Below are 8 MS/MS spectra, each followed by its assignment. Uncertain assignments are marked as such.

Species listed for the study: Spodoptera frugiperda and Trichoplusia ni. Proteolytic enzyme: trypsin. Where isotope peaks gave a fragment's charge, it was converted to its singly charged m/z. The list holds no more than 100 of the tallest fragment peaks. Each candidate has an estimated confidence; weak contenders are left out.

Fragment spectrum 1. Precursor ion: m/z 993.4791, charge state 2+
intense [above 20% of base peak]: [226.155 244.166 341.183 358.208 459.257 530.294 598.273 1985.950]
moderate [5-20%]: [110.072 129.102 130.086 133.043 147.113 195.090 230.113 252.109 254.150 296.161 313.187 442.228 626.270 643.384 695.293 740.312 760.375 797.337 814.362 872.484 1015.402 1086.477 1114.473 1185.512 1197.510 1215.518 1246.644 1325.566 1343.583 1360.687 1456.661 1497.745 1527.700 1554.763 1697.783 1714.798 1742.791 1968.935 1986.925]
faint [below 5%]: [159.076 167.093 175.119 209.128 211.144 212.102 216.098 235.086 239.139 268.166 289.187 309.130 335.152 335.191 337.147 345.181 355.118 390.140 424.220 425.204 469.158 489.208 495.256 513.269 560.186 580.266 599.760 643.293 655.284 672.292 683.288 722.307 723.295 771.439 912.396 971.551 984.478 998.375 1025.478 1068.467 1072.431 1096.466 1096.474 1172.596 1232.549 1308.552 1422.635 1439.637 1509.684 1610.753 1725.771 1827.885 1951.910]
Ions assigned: 147.113 (y1+ +K), 244.166 (y2+ +P), 358.208 (y3+ +N), 459.257 (y4+ +T), 530.294 (y5+ +A), 771.439 (y7+ +QI), 872.484 (y8+ +T), 971.551 (y9+ +V), 1246.644 (y11+ +GW[Dioxidation]), 1360.687 (y12+ +N), 1497.745 (y13+ +H), 1554.763 (y14+ +G), 1714.798 (y15+ +C[Carbamidomethyl]), 1827.885 (y16+ +L), 159.076 (b2+ +GT), 489.208 (b5+ +LC[Carbamidomethyl]G), 626.270 (b6+ +H), 740.312 (b7+ +N), 797.337 (b8+ +G), 1015.402 (b9+ +W[Dioxidation]), 1114.473 (b10+ +V), 1215.518 (b11+ +T), 1343.583 (b12+ +Q), 672.292 (b12++), 1456.661 (b13+ +I), 1527.700 (b14+ +A), 1742.791 (b16+ +TN), 129.102 (y1-H2O+), 130.086 (y1-NH3+), 226.155 (y2-H2O+), 341.183 (y3-NH3+), 442.228 (y4-NH3+), 513.269 (y5-NH3+), 1172.596 (y10-NH3+), 1697.783 (y15-NH3+), 254.150 (b3-H2O+), 722.307 (b7-H2O+), 723.295 (b7-NH3+), 998.375 (b9-NH3+), 1096.466 (b10-H2O+), 1197.510 (b11-H2O+), 1325.566 (b12-H2O+), 1439.637 (b13-NH3+), 1509.684 (b14-H2O+), 1725.771 (b16-NH3+), 598.273 (a6+), 1086.477 (a10+), 984.478 (precursor-H2O++), 1985.950 (precursor+), 167.093 (internal GH-CO), 195.090 (internal GH), 212.102 (internal NP), 216.098 (internal TN), 230.113 (internal TQ), 252.109 (internal HN), 309.130 (internal GHN), 313.187 (internal QIA), 355.118 (internal C[Carbamidomethyl]GH), 390.140 (internal NGW[Dioxidation]), 469.158 (internal C[Carbamidomethyl]GHN), 110.072 (imm. H), 133.043 (imm. C(cam))
Best match: GTLC[Carbamidomethyl]GHNGW[Dioxidation]VTQIATNPK (high)
Precursor error: +0.6 ppm | Bonds covered: 16 of 17 | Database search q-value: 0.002

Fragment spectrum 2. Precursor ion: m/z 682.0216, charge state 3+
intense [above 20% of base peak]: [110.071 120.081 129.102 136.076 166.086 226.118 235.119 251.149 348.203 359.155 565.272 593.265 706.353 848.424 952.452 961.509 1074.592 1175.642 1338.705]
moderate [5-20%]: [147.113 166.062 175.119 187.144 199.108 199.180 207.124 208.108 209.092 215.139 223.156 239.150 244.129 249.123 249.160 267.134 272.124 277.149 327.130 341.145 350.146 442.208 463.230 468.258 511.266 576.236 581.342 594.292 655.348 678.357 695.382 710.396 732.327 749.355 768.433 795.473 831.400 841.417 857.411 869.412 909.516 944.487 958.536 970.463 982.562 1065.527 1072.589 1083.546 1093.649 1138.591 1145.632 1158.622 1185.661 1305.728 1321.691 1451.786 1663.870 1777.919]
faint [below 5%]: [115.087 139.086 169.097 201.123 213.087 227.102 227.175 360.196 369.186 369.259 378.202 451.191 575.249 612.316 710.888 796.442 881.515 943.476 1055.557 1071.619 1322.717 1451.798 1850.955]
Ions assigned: 166.086 (y1+ +F), 267.134 (y2+ +T), 749.355 (y6+), 848.424 (y7+ +V), 961.509 (y8+ +I), 1074.592 (y9+ +L), 1175.642 (y10+ +T), 1338.705 (y11+ +Y), 1451.786 (y12+ +L), 244.129 (b2+ +DK), 359.155 (b3+ +D), 593.265 (b5+ +PH), 706.353 (b6+ +L), 869.412 (b7+ +Y), 970.463 (b8+ +T), 1083.546 (b9+ +L), 1451.798 (b12+ +IVR), 1663.870 (b14+ +PD), 1777.919 (b15+ +N), 249.123 (y2-H2O+), 732.327 (y6-NH3+), 831.400 (y7-NH3+), 944.487 (y8-NH3+), 1158.622 (y10-NH3+), 226.118 (b2-H2O+), 227.102 (b2-NH3+), 341.145 (b3-H2O+), 576.236 (b5-NH3+), 952.452 (b8-H2O+), 1065.527 (b9-H2O+), 565.272 (a5+), 678.357 (a6+), 841.417 (a7+), 1055.557 (a9+), 187.144 (internal TL-CO), 199.180 (internal LI-CO), 207.124 (internal PH-CO), 213.087 (internal DP), 215.139 (internal TL), 223.156 (internal HL-CO), 227.175 (internal LI), 235.119 (internal PH), 251.149 (internal HL), 327.130 (internal PDN), 348.203 (internal PHL), 350.146 (internal DPH), 369.186 (internal RPD), 369.259 (internal IVR), 378.202 (internal LYT), 463.230 (internal DPHL), 468.258 (internal VRPD), 511.266 (internal PHLY), 612.316 (internal PHLYT), 110.071 (imm. H), 120.081 (imm. F), 136.076 (imm. Y)
Best match: DKDPHLYTLIVRPDNTF (very high)
Precursor error: +0.2 ppm | Bonds covered: 13 of 16 | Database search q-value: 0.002 | Cleavage: one end was not made by the enzyme

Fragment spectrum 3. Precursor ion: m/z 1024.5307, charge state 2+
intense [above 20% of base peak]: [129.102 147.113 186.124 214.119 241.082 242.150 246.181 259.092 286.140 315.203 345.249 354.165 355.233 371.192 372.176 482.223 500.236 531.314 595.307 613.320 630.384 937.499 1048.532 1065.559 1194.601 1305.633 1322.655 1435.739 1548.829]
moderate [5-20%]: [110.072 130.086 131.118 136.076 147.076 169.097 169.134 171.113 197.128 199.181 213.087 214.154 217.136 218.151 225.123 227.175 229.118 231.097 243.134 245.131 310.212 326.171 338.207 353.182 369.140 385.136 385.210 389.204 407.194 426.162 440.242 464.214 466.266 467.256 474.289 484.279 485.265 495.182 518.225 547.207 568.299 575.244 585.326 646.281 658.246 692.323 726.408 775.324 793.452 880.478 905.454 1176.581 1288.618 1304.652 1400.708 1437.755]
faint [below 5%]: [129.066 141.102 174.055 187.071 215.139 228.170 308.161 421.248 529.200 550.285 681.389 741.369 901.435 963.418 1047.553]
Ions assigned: 147.113 (y1+ +K), 246.181 (y2+ +V), 345.249 (y3+ +V), 474.289 (y4+ +E), 531.314 (y5+ +G), 630.384 (y6+ +V), 793.452 (y7+ +Y), 880.478 (y8+ +S), 937.499 (y9+ +G), 1065.559 (y10+ +Q), 1194.601 (y11+ +E), 1322.655 (y12+ +Q), 1435.739 (y13+ +L), 1548.829 (y14+ +L), 259.092 (b2+ +EE), 372.176 (b3+ +L), 500.236 (b4+ +Q), 613.320 (b5+ +L), 726.408 (b6+ +L), 129.102 (y1-H2O+), 130.086 (y1-NH3+), 228.170 (y2-H2O+), 1047.553 (y10-H2O+), 1048.532 (y10-NH3+), 1176.581 (y11-H2O+), 1304.652 (y12-H2O+), 1305.633 (y12-NH3+), 241.082 (b2-H2O+), 354.165 (b3-H2O+), 482.223 (b4-H2O+), 595.307 (b5-H2O+), 231.097 (a2+), 585.326 (a5+), 187.071 (internal GE), 199.181 (internal LL-CO), 214.154 (internal LQ-CO), 215.139 (internal EL-CO), 225.123 (internal EL-H2O), 227.175 (internal LL), 229.118 (internal EV), 242.150 (internal LQ), 243.134 (internal EL), 286.140 (internal VGE), 353.182 (internal ELQ-H2O), 355.233 (internal LQL), 371.192 (internal ELQ), 385.210 (internal VGEV), 407.194 (internal GSYV), 484.279 (internal ELQL), 136.076 (imm. Y)
Best match: EELQLLQEQGSYVGEVVK (very high)
Precursor error: -0.2 ppm | Bonds covered: 16 of 17 | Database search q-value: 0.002

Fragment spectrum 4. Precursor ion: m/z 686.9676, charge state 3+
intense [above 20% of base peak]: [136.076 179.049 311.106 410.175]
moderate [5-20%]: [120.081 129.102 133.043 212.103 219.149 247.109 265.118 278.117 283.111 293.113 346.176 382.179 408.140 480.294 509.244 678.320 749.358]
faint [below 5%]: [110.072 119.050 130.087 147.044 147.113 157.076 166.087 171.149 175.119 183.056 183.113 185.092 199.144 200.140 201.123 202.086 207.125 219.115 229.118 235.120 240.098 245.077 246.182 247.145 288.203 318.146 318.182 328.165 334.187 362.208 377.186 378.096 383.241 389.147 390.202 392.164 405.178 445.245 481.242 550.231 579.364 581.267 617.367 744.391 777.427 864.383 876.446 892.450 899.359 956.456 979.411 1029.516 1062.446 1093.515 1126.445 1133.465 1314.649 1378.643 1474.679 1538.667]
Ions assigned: 147.113 (y1+ +K), 246.182 (y2+ +V), 383.241 (y3+ +H), 480.294 (y4+ +P), 579.364 (y5+ +V), 956.456 (y8+ +N[Deamidated]M[Oxidation]D), 1093.515 (y9+ +H), 1378.643 (y12+ +PST), 1538.667 (y13+ +C[Carbamidomethyl]), 293.113 (b2+ +YE), 408.140 (b3+ +D), 129.102 (y1-H2O+), 130.087 (y1-NH3+), 777.427 (y7-CH4SO+), 892.450 (y8-CH4SO+), 1029.516 (y9-CH4SO+), 1314.649 (y12-CH4SO+), 1474.679 (y13-CH4SO+), 265.118 (a2+), 110.072 (imm. H), 133.043 (imm. C(cam)), 136.076 (imm. Y)
Best match: YEDIC[Carbamidomethyl]PSTHN[Deamidated]M[Oxidation]DVPHVK (high)
Precursor error: -0.6 ppm | Bonds covered: 11 of 16 | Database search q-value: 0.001

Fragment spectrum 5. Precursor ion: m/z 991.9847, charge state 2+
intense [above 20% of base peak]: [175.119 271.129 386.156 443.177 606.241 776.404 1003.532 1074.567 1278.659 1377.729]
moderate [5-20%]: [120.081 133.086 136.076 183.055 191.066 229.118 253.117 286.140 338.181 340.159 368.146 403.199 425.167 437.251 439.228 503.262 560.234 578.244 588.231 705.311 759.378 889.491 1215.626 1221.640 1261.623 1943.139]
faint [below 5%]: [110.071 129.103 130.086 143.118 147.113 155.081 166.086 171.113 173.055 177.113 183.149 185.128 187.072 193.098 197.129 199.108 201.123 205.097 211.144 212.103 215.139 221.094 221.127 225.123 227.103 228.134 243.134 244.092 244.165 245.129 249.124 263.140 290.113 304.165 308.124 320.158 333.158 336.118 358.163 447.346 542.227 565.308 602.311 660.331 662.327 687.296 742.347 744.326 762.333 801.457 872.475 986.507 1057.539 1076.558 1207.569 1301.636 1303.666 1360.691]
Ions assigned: 175.119 (y1+ +R), 338.181 (y2+ +Y), 437.251 (y3+ +V), 565.308 (y4+ +Q), 776.404 (y6+ +PN), 889.491 (y7+ +L), 1003.532 (y8+ +N), 1074.567 (y9+ +A), 1221.640 (y10+ +F), 1278.659 (y11+ +G), 1377.729 (y12+ +V), 271.129 (b2+ +[Formyl]-EL), 386.156 (b3+ +D), 443.177 (b4+ +G), 606.241 (b5+ +Y), 705.311 (b6+ +V), 762.333 (b7+ +G), 1207.569 (b11+), 662.327 (y5-NH3+), 759.378 (y6-NH3+), 986.507 (y8-NH3+), 1057.539 (y9-NH3+), 1261.623 (y11-NH3+), 1360.691 (y12-NH3+), 253.117 (b2-H2O+), 368.146 (b3-H2O+), 425.167 (b4-H2O+), 588.231 (b5-H2O+), 687.296 (b6-H2O+), 744.326 (b7-H2O+), 243.134 (a2+), 358.163 (a3+), 578.244 (a5+), 173.055 (internal DG), 183.149 (internal LP-CO), 193.098 (internal GY-CO), 201.123 (internal LD-CO), 205.097 (internal GF), 211.144 (internal LP), 212.103 (internal PN), 221.094 (internal GY), 228.134 (internal NL), 229.118 (internal LD), 263.140 (internal YV), 286.140 (internal LDG), 304.165 (internal VGF), 320.158 (internal GYV), 333.158 (internal FAN), 336.118 (internal DGY), 340.159 (internal PNQ), 439.228 (internal NLPN), 120.081 (imm. F), 136.076 (imm. Y)
Best match: [Formyl]-ELDGYVGFANLPNQVYR (high)
Precursor error: +0.7 ppm | Bonds covered: 14 of 16 | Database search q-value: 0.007

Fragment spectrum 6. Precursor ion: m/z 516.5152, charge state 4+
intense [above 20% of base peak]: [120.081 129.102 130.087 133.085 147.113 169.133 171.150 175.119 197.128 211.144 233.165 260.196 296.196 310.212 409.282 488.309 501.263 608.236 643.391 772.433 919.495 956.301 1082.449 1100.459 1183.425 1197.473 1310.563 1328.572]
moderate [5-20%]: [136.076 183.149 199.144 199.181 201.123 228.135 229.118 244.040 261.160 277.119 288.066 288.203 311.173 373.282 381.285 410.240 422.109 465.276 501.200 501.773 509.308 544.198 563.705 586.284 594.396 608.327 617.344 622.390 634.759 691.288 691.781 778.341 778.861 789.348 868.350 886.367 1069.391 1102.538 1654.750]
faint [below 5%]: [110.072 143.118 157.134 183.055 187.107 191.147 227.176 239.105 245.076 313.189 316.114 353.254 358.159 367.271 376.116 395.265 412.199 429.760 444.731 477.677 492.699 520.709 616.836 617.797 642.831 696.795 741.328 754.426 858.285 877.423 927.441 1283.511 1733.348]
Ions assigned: 147.113 (y1+ +K), 260.196 (y2+ +I), 373.282 (y3+ +I), 488.309 (y4+ +D), 617.344 (y5+ +E), 501.200 (y8++ +D[Cation:Ca]C[Carbamidomethyl]A), 1100.459 (y9+ +V), 1328.572 (y11+ +LD), 778.341 (y14++ +GGL), 1654.750 (y15+ +V), 877.423 (y16++ +V), 211.144 (b2+ +LP), 310.212 (b3+ +V), 409.282 (b4+ +V), 622.390 (b7+ +VGG), 129.102 (y1-H2O+), 130.087 (y1-NH3+), 1082.449 (y9-H2O+), 1197.473 (y10-H2O+), 1310.563 (y11-H2O+), 741.328 (y13-NH3++), 183.149 (a2+), 381.285 (a4+), 594.396 (a7+), 228.135 (internal GGL), 296.196 (internal PVV), 313.189 (internal VVGG), 316.114 (internal AED), 358.159 (internal EDI), 395.265 (internal PVVV), 509.308 (internal PVVVGG)
Best match: LPVVVGGLLDVDC[Carbamidomethyl]AEDIIK plus a calcium ion in place of two protons (+37.947 Da), site not determined (high)

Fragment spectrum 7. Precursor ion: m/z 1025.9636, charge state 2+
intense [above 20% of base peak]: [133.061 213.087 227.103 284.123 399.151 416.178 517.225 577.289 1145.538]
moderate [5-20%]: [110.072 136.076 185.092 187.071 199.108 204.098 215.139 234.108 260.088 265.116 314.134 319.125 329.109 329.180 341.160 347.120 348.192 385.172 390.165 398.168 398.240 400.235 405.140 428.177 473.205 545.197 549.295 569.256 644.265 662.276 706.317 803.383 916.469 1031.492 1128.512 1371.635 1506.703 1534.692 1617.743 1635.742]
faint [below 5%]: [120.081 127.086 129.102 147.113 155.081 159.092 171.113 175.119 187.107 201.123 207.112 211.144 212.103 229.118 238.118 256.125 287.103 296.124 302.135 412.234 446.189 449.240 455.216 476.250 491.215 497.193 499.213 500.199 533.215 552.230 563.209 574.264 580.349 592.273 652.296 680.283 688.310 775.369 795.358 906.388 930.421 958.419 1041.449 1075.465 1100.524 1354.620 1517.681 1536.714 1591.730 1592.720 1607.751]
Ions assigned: 133.061 (y1+ +N), 204.098 (y2+ +A), 319.125 (y3+ +D), 416.178 (y4+ +P), 517.225 (y5+ +T), 680.283 (y6+ +Y), 906.388 (y8+ +PE), 155.081 (b2+ +GP), 341.160 (b3+ +W), 577.289 (b5+ +VH), 803.383 (b7+ +PE), 916.469 (b8+ +I), 1031.492 (b9+ +D), 1145.538 (b10+ +N), 1371.635 (b12+ +PE), 1534.692 (b13+ +Y), 1635.742 (b14+ +T), 187.071 (y2-NH3+), 398.168 (y4-H2O+), 399.151 (y4-NH3+), 499.213 (y5-H2O+), 500.199 (y5-NH3+), 662.276 (y6-H2O+), 1128.512 (b10-NH3+), 1517.681 (b13-NH3+), 1617.743 (b14-H2O+), 127.086 (a2+), 549.295 (a5+), 1506.703 (a13+), 1607.751 (a14+), 171.113 (internal TP-CO), 185.092 (internal PD-CO), 199.108 (internal TP), 201.123 (internal ID-CO), 212.103 (internal NP), 213.087 (internal PD), 227.103 (internal PE), 229.118 (internal ID), 265.116 (internal YT), 284.123 (internal PDA), 296.124 (internal TPD-H2O), 314.134 (internal TPD), 385.172 (internal TPDA), 390.165 (internal PEY), 455.216 (internal PEID), 491.215 (internal PEYT), 569.256 (internal PEIDN), 110.072 (imm. H), 136.076 (imm. Y), 159.092 (imm. W)
Best match: GPWVHPEIDNPEYTPDAN (very high)
Precursor error: +2.8 ppm | Bonds covered: 13 of 17 | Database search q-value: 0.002 | Cleavage: one end was not made by the enzyme

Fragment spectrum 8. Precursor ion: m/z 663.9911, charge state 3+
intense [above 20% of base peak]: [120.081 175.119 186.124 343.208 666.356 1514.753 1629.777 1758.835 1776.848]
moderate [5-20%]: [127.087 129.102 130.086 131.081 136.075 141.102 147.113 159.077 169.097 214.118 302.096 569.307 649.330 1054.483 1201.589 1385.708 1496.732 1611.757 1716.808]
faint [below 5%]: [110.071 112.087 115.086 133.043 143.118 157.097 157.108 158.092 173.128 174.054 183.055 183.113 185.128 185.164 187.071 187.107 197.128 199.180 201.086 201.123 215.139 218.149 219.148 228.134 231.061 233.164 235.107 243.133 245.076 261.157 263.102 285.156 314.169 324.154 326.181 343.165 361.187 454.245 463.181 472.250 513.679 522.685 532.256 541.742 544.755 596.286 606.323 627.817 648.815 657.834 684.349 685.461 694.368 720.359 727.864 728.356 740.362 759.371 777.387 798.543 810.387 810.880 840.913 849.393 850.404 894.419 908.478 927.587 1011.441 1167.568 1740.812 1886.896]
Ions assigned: none
Best match: no reliable match